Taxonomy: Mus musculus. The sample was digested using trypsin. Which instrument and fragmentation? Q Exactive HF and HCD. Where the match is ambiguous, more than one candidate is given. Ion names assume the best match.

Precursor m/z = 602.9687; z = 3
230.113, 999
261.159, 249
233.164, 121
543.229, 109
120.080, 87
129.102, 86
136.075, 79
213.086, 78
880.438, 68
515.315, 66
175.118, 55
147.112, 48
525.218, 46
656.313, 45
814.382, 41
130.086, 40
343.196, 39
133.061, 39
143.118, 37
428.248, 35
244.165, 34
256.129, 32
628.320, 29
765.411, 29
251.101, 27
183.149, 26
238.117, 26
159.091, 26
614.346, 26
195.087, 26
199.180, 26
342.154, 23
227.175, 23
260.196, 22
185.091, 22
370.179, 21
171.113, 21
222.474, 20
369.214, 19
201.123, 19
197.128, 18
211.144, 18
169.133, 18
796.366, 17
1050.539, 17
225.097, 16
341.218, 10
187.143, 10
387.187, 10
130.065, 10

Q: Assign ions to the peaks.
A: 147.112 y1 +K; 260.196 y2 +I; 515.315 y5 +PSA; 765.411 y7 +YS; 880.438 y8 +D; 1050.539 y10 +GI; 195.087 b2 +HG; 342.154 b3 +F; 543.229 b5 +SN; 656.313 b6 +I; 814.382 b8 +TG; 129.102 y1-H2O; 130.086 y1-NH3; 201.123 y4-NH3++; 525.218 b5-H2O; 370.179 b7-H2O++; 796.366 b8-H2O; 628.320 a6; 238.117 PSA-H2O internal; 256.129 PSA internal; 369.214 PSAI internal; 387.187 TGID internal; 120.080 immonium F; 136.075 immonium Y

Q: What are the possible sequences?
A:
* HGFSNITGIDYSPSAIK (confidence 99%)

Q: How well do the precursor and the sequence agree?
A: m/z (calc) = 602.9722; error = -5.8 ppm.

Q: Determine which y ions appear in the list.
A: y1, y2, y5, y7, y8 and y10.